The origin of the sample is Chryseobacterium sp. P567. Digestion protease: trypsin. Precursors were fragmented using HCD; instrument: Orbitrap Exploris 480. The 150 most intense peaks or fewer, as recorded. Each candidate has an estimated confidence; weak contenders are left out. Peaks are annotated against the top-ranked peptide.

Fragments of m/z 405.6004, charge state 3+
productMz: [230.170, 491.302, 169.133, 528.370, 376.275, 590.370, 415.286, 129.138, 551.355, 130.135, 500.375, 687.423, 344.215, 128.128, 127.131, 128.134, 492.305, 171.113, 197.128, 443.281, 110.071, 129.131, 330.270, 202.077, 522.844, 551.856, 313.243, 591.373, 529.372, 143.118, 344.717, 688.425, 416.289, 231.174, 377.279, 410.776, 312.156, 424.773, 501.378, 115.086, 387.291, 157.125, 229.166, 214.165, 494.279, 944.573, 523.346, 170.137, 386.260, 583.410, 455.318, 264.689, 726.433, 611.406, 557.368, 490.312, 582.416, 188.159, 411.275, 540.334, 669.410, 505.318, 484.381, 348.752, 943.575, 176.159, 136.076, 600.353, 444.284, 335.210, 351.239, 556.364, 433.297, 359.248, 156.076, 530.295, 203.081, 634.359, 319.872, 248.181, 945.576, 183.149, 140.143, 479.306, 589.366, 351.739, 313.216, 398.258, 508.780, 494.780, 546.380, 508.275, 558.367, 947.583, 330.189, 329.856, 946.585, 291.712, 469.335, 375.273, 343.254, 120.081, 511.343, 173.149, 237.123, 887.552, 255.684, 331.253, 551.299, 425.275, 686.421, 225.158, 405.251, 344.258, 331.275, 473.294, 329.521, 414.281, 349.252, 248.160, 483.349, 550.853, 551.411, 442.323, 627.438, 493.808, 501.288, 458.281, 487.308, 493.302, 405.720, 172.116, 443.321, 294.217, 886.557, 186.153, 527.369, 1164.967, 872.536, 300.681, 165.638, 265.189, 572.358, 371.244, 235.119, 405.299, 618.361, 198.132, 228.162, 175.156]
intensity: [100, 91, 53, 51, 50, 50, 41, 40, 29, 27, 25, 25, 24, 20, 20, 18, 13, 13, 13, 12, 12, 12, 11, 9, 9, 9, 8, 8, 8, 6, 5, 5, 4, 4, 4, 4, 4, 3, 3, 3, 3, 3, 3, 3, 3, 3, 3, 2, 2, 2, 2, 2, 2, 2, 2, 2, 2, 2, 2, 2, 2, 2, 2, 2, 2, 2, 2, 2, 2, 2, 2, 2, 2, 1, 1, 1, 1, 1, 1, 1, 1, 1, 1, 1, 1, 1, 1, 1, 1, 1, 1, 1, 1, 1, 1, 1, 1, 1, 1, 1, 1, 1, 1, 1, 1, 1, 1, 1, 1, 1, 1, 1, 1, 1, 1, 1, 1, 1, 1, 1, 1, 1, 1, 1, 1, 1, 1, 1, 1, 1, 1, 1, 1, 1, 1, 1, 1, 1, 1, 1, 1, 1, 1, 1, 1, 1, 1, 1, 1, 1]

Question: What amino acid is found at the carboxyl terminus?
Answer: Lysine [K].

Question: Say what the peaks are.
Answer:
376.275,y1+ +K[TMT6plex]
491.302,y2+ +D
590.370,y3+ +V
687.423,y4+ +P
344.215,y4++
522.844,y5++ +K[TMT6plex]
551.355,y6++ +G
171.113,b2+ +IG
528.370,b3+ +K[TMT6plex]
264.689,b3++
313.216,b4++ +P
359.248,y1-NH3+
473.294,y2-H2O+
572.358,y3-H2O+
669.410,y4-H2O+
335.210,y4-H2O++
511.343,b3-NH3+
255.684,b3-H2O++
143.118,a2+
500.375,a3+
169.133,internal PV-CO
197.128,internal PV
312.156,internal PVD
387.291,internal GK[TMT6plex]-CO
415.286,internal GK[TMT6plex]
455.318,internal K[TMT6plex]P
611.406,internal GK[TMT6plex]PV
230.170,cleaved tag
127.131,reporter
128.128,reporter
128.134,reporter
129.131,reporter
129.138,reporter
130.135,reporter
170.137,internal PV-CO iso1
172.116,b2+ iso1
198.132,internal PV iso1
231.174,cleaved tag iso1
265.189,b3++ iso1
344.717,y4++ iso1
377.279,y1+ iso1
416.289,internal GK[TMT6plex] iso1
492.305,y2+ iso1
501.378,a3+ iso1
523.346,y5++ iso1
529.372,b3+ iso1
551.856,y6++ iso1
591.373,y3+ iso1
688.425,y4+ iso1

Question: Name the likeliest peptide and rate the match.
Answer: IGK[TMT6plex]PVDK[TMT6plex] (very high)